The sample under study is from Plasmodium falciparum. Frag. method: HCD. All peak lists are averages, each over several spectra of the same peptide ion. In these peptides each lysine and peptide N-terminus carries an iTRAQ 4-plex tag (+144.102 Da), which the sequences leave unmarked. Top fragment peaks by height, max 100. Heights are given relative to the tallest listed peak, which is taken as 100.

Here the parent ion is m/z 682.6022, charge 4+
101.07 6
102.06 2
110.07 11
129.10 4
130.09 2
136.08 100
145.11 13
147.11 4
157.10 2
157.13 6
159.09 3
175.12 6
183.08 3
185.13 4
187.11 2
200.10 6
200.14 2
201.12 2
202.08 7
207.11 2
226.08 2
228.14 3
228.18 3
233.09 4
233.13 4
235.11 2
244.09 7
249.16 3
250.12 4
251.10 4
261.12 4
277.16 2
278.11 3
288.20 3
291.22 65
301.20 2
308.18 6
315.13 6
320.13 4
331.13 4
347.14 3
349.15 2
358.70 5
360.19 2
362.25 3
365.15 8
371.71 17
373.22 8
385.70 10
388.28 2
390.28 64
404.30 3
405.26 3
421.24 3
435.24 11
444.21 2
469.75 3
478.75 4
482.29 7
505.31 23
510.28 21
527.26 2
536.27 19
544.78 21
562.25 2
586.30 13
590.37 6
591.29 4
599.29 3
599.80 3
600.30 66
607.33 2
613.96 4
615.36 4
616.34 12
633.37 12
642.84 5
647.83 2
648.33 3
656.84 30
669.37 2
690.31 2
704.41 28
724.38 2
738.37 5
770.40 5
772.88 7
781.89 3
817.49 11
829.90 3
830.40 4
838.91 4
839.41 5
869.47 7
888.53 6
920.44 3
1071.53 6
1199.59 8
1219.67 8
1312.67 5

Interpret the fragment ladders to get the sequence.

Precursor: m/z 682.6022; charge: 4+; neutral mass: 2726.380 Da.

We read the y series from the C-terminus, starting from water plus a proton (19.018):
y1 291.22: +272.20 = K(+144.10)
y2 390.28: +99.06 = V
y3 505.31: +115.03 = D
y4 633.37: +128.06 = Q
y5 704.41: +71.04 = A
y6 817.49: +113.08 = L/I
y7 888.53: +71.04 = A
Subtracting the last y ion from MH+: 1838.86 = an unread stretch

For the b series, read from the N-terminus and start from a proton (1.007):
b2 373.22: +372.21 = possibly D + L/I, or E + V, or M + P, after taking off the terminal +144.10 (order not shown)
b3 510.28: +137.06 = H
b4 607.33: +97.05 = P
b5 770.40: +163.07 = Y
b6 869.47: +99.07 = V
b8 1071.53: +202.06 = possibly A + M, or C + V, or D + S (order not shown)
b9 1199.59: +128.06 = Q
b10 1312.67: +113.08 = L/I

b 1312.67 plus y 888.53 differs from the neutral mass plus two protons by 527.19 = an unread stretch

Combined: (372.21 Da)HPYV(202.06 Da)QL(527.19 Da)ALAQDVK. These steps give only the mass of each gap. L stands for leucine or isoleucine, which have the same mass.

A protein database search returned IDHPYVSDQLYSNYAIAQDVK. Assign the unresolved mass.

The gap of 372.21 is [iTRAQ4plex]-ID, calculated 372.213.
The gap of 202.06 is SD, calculated 202.059.
The gap of 527.19 is YSNY, calculated 527.202.
Total: 2726.380 Da calculated, 2726.380 Da from the precursor.

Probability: 99%
Annotated peaks: [(101.07, "imm. Q"), (110.07, "imm. H"), (136.08, "imm. Y"), (145.11, "tag ion"), (157.13, "int AI-CO"), (185.13, "int AI"), (187.11, "int VS"), (200.10, "int AQ"), (202.08, "int SN"), (207.11, "int YA-CO"), (233.09, "int YS-H2O"), (233.13, "int PY-CO"), (235.11, "int YA"), (244.09, "int DQ"), (249.16, "int LY-CO"), (250.12, "int NY-CO"), (251.10, "int YS"), (261.12, "int PY"), (277.16, "int LY"), (278.11, "int NY"), (291.22, "y1"), (308.18, "y4-H2O^2"), (315.13, "int AQD"), (331.13, "int SDQ"), (347.14, "int YSN-H2O"), (349.15, "int NYA"), (360.19, "int PYV"), (365.15, "int YSN"), (373.22, "b2"), (385.70, "b5^2"), (390.28, "y2"), (435.24, "b6^2"), (444.21, "int SDQL"), (469.75, "b7-H2O^2"), (478.75, "b7^2"), (482.29, "a3"), (505.31, "y3"), (510.28, "b3"), (527.26, "b8-H2O^2"), (536.27, "b8^2"), (562.25, "int PYVSD"), (591.29, "b9-H2O^2"), (600.30, "b9^2"), (607.33, "b4"), (615.36, "y4-H2O"), (616.34, "y4-NH3"), (633.37, "y4"), (647.83, "b10-H2O^2"), (648.33, "b10-NH3^2"), (656.84, "b10^2"), (690.31, "int PYVSDQ"), (704.41, "y5"), (738.37, "b11^2"), (770.40, "b5"), (772.88, "b12-H2O^2"), (781.89, "b12^2"), (817.49, "y6"), (829.90, "b13-H2O^2"), (830.40, "b13-H2O^2+i"), (838.91, "b13^2"), (839.41, "b13^2+i"), (869.47, "b6"), (888.53, "y7"), (920.44, "b14^2"), (1071.53, "b8"), (1199.59, "b9"), (1312.67, "b10")]